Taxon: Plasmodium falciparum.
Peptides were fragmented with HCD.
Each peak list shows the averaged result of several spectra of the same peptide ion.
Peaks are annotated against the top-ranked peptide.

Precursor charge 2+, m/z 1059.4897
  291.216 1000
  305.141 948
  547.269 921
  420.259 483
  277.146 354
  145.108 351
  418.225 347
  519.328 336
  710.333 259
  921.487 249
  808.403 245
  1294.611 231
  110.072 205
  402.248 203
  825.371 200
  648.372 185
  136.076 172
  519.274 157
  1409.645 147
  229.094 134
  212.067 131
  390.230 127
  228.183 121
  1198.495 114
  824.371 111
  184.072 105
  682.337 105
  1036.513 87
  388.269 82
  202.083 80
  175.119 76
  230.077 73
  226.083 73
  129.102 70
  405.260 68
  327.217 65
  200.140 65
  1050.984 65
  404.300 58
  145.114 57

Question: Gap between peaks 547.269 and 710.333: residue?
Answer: The residue mass of tyrosine (Y) is 163.063, which matches the gap of 163.064.

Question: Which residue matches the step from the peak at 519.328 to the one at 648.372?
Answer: The spacing of 129.044 matches glutamate (E), whose residue mass is 129.043.

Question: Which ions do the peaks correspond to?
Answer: y1 +K[iTRAQ4plex] (291.216); y2 +E (420.259); y3 +V (519.328); y4 +E (648.372); y5 +C[Carbamidomethyl] (808.403); y6 +L (921.487); y7 +D (1036.513); y10 +GSN (1294.611); b1 +[iTRAQ4plex]-C[Carbamidomethyl] (305.141); b2 +I (418.225); b3 +E (547.269); b4 +Y (710.333); b5 +N (824.371); y2-H2O (402.248); a1 (277.146); a2 (390.230); a3 (519.274); a4 (682.337); prec-NH3++ (1050.984); internal SN-H2O (184.072); internal SN (202.083); internal ND (230.077); Y immonium (136.076); intact tag (145.108)

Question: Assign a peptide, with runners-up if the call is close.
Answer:
1) [iTRAQ4plex]-C[Carbamidomethyl]IEYNGSNDLC[Carbamidomethyl]EVEK[iTRAQ4plex] [99%]